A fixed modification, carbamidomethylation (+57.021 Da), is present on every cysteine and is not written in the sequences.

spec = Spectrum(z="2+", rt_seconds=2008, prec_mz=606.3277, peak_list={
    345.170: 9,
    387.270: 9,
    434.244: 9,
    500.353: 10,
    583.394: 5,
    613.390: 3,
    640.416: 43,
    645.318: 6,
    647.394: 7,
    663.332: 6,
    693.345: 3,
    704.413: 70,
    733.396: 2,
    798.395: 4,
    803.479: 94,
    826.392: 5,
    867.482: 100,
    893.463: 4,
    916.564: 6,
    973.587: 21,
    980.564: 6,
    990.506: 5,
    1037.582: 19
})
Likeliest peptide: SSGLYGM(ox)LIVR
Certainty: 99%
Mods: oxidation on M7 | Intensity explained: 91% | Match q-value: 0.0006
What each peak is:
y7: 867.482
y7-64: 803.479
y6: 704.413
y6-64: 640.416
y9-64: 973.587
y9: 1037.582
y4: 500.353
y7(2+): 434.244
b4: 345.170
y3: 387.270
y5: 647.394
y8-64: 916.564
y8: 980.564
y5-64: 583.394

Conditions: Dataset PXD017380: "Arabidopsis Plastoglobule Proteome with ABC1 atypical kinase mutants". The analysed material came from Arabidopsis thaliana. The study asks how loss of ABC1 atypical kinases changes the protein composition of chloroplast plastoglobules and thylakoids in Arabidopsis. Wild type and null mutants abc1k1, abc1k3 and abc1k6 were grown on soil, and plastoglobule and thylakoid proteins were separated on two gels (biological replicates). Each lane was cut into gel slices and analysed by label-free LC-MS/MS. Experimental condition: strain: Col-0; time: 2.5 weeks growth; medium: soil, 16 hour photoperiod. The protein sample was treated with trypsin for digestion. Data acquired on Q Exactive.